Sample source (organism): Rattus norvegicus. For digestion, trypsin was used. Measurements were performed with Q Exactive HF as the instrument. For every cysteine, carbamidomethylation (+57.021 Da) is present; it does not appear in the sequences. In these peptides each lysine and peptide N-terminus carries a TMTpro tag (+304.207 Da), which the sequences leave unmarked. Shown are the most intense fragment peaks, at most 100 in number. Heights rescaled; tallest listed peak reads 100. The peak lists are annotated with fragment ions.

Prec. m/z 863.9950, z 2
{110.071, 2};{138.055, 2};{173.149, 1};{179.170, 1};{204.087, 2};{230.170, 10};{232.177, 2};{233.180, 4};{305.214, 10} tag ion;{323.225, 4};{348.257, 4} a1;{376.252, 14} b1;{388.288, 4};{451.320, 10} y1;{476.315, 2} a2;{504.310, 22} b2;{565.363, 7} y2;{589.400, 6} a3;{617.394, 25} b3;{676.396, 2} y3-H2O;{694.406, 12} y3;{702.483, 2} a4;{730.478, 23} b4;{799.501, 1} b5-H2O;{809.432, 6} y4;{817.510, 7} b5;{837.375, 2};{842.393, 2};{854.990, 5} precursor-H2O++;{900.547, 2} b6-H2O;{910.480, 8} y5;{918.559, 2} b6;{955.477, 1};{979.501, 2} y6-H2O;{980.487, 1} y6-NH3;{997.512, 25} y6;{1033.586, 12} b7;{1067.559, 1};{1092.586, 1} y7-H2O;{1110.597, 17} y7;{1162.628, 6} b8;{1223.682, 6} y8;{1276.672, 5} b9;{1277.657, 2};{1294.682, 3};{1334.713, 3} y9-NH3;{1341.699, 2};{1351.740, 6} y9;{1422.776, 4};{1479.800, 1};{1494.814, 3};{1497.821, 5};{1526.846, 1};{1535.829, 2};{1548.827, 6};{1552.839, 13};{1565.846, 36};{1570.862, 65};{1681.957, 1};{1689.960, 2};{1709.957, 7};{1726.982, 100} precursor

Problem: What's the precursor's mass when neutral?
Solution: 1725.975 Da, which is the difference m/z − 1.00728 multiplied by 2.

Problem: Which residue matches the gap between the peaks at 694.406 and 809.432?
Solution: The gap amounts to 115.026; the matching residue is aspartate (D) at residue mass 115.027.

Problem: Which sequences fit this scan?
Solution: AQIISTDENK
Chance of being right: 99%
Lower-ranked matches: none found